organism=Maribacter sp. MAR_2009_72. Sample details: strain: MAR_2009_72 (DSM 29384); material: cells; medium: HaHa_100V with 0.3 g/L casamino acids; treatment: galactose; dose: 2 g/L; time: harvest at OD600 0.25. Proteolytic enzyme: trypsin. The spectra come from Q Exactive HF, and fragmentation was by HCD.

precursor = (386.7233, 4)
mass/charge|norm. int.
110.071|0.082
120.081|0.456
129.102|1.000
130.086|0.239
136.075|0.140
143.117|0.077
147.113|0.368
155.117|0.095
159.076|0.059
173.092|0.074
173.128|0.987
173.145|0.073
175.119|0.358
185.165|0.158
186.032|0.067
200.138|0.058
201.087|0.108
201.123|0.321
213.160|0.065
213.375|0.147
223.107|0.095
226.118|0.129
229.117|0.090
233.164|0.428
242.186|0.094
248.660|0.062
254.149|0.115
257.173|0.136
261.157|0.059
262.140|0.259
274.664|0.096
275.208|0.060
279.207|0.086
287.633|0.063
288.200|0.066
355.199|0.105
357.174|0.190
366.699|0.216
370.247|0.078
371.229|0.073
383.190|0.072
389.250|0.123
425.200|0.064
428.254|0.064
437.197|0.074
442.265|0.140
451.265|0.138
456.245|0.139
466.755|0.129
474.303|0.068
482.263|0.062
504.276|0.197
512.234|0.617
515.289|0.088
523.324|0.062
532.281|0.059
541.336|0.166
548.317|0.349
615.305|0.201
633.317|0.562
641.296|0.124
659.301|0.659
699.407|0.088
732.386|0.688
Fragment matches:
- 147.113: y1
- 275.208: y2
- 389.250: y3
- 504.276: y4
- 633.317: y5
- 732.386: y6
- 366.699: y6²⁺
- 466.755: y8²⁺
- 242.186: b2
- 442.265: b4
- 541.336: b5
- 699.407: b7
- 129.102: y1-H2O
- 130.086: y1-NH3
- 615.305: y5-H2O
- 523.324: b5-H2O
- 371.229: internal-VASI
Sequence: LKAEVASIVEDNKK [0.99]
Modifications: none
Formula: C67H118N18O23
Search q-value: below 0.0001
Measured neutral mass: 1542.864 Da
Order taken from the database: L1-K2, A3-E4